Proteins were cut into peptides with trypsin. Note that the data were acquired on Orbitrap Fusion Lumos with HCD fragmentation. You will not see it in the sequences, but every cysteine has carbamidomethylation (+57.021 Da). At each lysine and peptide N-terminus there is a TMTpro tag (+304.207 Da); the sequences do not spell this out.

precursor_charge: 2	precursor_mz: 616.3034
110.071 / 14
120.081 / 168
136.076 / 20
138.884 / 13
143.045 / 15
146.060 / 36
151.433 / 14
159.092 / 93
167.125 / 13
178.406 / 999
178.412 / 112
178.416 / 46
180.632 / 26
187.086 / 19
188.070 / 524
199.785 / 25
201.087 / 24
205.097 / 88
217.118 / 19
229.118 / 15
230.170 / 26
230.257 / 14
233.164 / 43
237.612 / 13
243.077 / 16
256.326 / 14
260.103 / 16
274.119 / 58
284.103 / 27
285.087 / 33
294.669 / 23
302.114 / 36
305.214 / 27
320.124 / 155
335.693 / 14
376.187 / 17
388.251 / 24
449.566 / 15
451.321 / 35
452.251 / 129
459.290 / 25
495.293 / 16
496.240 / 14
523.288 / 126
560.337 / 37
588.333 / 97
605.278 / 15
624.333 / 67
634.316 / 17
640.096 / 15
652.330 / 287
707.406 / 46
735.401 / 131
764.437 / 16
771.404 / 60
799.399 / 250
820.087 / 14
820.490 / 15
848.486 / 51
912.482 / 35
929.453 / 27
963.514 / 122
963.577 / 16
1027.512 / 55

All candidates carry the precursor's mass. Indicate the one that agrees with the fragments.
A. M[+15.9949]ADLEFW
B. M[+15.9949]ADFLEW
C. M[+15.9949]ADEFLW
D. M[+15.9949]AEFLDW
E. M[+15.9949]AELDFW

Best fit: D
b and y ions matched to peaks: 4 for A, 4 for B, 4 for C, 8 for D and 5 for E.

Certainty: 99%
Fragment ions: 205.097 = y1 | 320.124 = y2 | 452.251 = b1 | 523.288 = b2 | 652.330 = b3 | 799.399 = b4 | 912.482 = b5 | 1027.512 = b6 | 187.086 = y1-H2O | 302.114 = y2-H2O | 459.290 = b2-CH4SO | 588.333 = b3-CH4SO | 634.316 = b3-H2O | 735.401 = b4-CH4SO | 848.486 = b5-CH4SO | 963.514 = b6-CH4SO | 495.293 = a2 | 624.333 = a3 | 771.404 = a4 | 376.187 = internal-FLD | 120.081 = imm. F | 159.092 = imm. W | 305.214 = whole tag